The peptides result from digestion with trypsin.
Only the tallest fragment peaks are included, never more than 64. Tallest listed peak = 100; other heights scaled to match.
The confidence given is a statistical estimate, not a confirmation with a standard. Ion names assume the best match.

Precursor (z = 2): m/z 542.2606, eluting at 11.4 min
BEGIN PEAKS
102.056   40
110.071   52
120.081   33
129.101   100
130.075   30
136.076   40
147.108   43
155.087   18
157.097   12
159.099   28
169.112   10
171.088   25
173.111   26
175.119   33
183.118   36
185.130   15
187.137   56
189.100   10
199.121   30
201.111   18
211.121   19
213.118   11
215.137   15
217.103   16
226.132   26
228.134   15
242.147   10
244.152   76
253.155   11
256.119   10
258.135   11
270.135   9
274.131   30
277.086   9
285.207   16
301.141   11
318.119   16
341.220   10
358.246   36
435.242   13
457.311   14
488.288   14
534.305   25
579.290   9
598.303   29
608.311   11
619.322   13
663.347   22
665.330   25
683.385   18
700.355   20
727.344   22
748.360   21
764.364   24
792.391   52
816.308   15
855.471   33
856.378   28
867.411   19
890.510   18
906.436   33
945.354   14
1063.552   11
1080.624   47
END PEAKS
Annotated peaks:
175.119 y1
435.242 y3
598.303 y4
727.344 y5
856.378 y6
228.134 b2
534.305 y4-CH4SO
663.347 y5-CH4SO
792.391 y6-CH4SO
906.436 y7-CH4SO
102.056 imm E
136.076 imm Y
ID: LNEEYLM(+15.99)R
How sure: 90%
Modifications: oxidation on M7; Chemical formula: C46H74N12O16S; Calculated monoisotopic mass: 1082.5066 Da; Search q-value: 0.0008; Measured neutral mass: 1082.507 Da